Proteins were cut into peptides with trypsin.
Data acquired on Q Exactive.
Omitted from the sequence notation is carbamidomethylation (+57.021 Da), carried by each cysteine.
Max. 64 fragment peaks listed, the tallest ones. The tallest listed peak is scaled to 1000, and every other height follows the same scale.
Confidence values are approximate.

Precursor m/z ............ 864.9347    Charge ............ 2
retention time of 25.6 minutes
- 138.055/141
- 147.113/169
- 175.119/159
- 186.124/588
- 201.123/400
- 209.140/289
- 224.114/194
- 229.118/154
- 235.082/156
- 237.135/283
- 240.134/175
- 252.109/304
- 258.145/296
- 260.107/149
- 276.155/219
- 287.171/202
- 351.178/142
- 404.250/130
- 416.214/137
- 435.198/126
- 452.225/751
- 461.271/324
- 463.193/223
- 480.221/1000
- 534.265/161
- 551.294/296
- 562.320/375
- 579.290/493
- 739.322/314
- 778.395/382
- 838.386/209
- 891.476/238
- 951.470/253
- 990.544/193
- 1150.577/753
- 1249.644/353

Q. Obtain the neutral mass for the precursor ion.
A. Neutral mass = 2 × (m/z − 1.00728) = 1727.855 Da.

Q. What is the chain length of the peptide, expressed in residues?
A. 15 amino acid residues.

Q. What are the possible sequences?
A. DLNHVCVISETGKEK (0.99)

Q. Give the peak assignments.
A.
y1	147.113
int GK	186.124
a2	201.123
int HV-CO	209.140
int NH-CO	224.114
b2	229.118
int HV	237.135
int NH	252.109
y2-H2O	258.145
int VC	260.107
y2	276.155
int TGK	287.171
int NHV	351.178
y3	404.250
int ETGK	416.214
a4	452.225
y4	461.271
b4-NH3	463.193
b4	480.221
a5	551.294
y5	562.320
b5	579.290
b6	739.322
y7	778.395
b7	838.386
y8	891.476
b8	951.470
y9	990.544
y10	1150.577
y11	1249.644

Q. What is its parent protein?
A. Hypoxanthine phosphoribosyltransferase (HPRT1, A0A9L0TFS7), residues 236 to 250 (other genes whose proteins hold it: 1).